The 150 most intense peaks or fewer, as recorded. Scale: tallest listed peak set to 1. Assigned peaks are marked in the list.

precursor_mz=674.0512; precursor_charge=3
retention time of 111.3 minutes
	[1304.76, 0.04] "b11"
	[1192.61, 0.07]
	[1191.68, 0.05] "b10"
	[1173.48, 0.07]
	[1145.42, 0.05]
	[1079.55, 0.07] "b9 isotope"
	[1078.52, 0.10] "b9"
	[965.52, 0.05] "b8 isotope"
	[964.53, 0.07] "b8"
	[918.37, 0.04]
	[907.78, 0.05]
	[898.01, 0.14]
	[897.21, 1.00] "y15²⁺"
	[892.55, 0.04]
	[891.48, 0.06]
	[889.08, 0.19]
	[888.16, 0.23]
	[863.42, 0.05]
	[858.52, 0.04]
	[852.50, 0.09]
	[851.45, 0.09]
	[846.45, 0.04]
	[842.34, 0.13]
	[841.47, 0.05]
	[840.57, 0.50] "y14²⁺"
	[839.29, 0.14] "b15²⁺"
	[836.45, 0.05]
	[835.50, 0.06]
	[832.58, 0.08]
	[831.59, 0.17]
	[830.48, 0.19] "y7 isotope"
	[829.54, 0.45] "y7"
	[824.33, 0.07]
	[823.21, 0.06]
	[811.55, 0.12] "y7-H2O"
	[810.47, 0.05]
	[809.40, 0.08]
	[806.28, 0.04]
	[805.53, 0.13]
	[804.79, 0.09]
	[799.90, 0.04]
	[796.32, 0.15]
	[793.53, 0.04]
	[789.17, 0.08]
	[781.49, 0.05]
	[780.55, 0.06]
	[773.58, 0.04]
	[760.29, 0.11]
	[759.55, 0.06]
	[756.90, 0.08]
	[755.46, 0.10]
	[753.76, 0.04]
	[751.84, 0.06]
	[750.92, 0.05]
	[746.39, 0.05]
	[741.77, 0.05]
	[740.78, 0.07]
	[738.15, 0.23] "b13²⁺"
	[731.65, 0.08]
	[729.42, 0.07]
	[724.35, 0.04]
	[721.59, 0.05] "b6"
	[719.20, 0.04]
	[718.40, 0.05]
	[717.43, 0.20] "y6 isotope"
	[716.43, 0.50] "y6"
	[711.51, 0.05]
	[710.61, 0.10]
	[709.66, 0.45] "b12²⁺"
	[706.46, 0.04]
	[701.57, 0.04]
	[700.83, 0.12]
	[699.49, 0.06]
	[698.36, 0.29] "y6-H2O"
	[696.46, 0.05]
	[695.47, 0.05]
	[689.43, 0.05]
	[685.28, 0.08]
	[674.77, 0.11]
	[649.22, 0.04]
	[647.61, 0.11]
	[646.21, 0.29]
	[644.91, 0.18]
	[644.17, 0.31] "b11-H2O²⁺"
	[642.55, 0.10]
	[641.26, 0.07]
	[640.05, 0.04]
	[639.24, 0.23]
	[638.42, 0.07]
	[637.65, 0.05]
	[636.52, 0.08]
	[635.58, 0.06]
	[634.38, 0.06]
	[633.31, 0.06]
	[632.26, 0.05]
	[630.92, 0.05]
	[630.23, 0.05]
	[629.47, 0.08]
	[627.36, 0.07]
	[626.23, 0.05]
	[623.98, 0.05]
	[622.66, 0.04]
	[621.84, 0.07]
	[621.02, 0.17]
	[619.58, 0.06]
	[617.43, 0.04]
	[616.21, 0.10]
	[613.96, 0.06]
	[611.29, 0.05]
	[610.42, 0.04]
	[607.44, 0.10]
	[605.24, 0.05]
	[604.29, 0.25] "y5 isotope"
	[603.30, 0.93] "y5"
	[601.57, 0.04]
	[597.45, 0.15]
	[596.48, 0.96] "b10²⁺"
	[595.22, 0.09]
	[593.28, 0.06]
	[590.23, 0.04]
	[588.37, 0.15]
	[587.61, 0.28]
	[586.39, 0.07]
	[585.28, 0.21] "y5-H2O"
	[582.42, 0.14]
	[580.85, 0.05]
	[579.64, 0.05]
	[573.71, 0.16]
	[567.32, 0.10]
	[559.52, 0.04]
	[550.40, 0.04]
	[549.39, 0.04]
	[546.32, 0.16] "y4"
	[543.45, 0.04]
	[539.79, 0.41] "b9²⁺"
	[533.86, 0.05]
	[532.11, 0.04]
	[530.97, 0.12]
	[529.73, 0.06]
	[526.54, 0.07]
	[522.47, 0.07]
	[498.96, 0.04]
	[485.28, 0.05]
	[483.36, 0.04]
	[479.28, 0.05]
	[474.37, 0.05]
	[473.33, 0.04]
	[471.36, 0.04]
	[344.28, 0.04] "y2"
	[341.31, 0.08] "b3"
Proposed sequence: NILAFR(+6.02)DQNILLGTTYR(+6.02)
Confidence in the match: 99%
Modified residues: a heavy SILAC label on R6 and a heavy SILAC label on R17 | Elemental formula: C78[13C]12H146N26O26 | Monoisotopic mass: 2019.1304 Da | Precursor mass error: +0.7 ppm | Matched intensity: 46% | Bond coverage: 10 of 16 | Protein match: DNA-dependent protein kinase catalytic subunit (PRKDC, P78527) | Position in protein: 3319-3335 | Precursor neutral mass: 2019.132 Da | Residues the ladder does not order: N1-I2, A4-R6, D7-Q8, Y16-R17

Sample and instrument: Biological source: Homo sapiens. SILAC-labelled (light/medium/heavy) RPE-1 cells lysed in NP40 buffer; GFP nanotrap immunoisolation; pooled beads eluted in LDS buffer; SDS-PAGE separation; LC-MS/MS on LTQ Orbitrap Velos. Experimental condition: strain: RPE-1; material: cell lysate; extract: GFP nanotrap immunoprecipitation; silac channels: GFP (light), GFP-SNX3 (medium), GFP-SNX12 (heavy). enzyme=trypsin. Fragmentation: CID; instrument: LTQ Orbitrap Velos. Low-resolution MS/MS; allow 0.5 m/z on fragment masses.